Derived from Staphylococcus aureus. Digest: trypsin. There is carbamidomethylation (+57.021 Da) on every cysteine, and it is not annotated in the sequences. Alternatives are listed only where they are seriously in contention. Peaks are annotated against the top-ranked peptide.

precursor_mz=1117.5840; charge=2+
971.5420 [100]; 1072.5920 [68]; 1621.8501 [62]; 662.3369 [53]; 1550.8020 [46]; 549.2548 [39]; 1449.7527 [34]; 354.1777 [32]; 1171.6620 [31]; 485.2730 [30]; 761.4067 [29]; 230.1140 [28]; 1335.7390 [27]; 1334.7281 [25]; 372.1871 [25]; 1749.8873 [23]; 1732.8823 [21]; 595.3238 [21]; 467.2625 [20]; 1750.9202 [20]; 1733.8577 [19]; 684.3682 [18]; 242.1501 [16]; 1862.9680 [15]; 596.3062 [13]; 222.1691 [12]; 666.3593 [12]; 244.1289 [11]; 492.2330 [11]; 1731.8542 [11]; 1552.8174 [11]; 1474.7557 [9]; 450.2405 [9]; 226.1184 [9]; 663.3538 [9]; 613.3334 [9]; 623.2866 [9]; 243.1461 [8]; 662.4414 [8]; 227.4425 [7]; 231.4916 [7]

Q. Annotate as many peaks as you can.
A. y4 at 492.23, y5 at 549.25, y6 at 662.34, y7 at 761.41, y9 at 971.54, y10 at 1072.59, y11 at 1171.66, y12 at 1334.73, y13 at 1449.75, y14 at 1550.80, y15 at 1621.85, y16 at 1749.89, y17 at 1862.97, b3 at 244.13, b4 at 372.19, b5 at 485.27, b6 at 613.33, b7 at 684.37, y16-NH3 at 1732.88, b3-H2O at 226.12, b4-H2O at 354.18, b5-H2O at 467.26, b6-H2O at 595.32, b6-NH3 at 596.31, b7-H2O at 666.36, internal TQ at 230.11, internal QL at 242.15, y12 13C at 1335.74

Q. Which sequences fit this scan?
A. AATQLQATDYVTPIVLGDETK, near certain